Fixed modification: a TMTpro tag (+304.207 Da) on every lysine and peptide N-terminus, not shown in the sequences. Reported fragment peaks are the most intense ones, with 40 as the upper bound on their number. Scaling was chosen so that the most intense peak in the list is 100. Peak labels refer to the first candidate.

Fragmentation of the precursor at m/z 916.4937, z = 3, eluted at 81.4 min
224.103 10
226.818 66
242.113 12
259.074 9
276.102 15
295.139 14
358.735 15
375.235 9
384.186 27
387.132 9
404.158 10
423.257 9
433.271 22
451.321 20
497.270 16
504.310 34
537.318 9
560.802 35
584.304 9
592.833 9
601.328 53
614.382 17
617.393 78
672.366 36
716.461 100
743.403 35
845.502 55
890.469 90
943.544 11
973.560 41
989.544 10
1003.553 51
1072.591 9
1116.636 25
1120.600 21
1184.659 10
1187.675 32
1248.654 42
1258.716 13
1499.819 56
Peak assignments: y3 at 375.24 | y5 at 601.33 | y6 at 672.37 | y7 at 743.40 | y8 at 890.47 | y9 at 1003.55 | y10 at 1116.64 | y11 at 1187.68 | y12 at 1258.72 | y15 at 1499.82 | b1 at 433.27 | b2 at 504.31 | b3 at 617.39 | b4 at 716.46 | b5 at 845.50 | b6 at 973.56 | b7 at 1120.60 | b8 at 1248.65 | y5-NH3 at 584.30 | b8-CH4SO at 1184.66 | internal PGS-H2O at 224.10 | internal PGS at 242.11 | internal QM[Oxidation] at 276.10 | internal PGSAA at 384.19 | internal QM[Oxidation]Q at 404.16 | internal PGSAAL at 497.27
Peptide call: QALVEQM[Oxidation]QPGSAALIFAAPEVTR - 99%
PTMs: oxidation on M7
Molecular formula: C115[13C]7H200N30[15N]2O37S
Monoisotopic mass: 2746.4648 Da
Explained intensity: 79%
Bonds covered: 17 of 22
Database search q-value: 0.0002
Neutral mass: 2746.459 Da
Stretches of unproven order: P9-S11, P19-E20, V21-R23

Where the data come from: The protease here was trypsin. Tandem mass spectra were obtained on Orbitrap Fusion Lumos.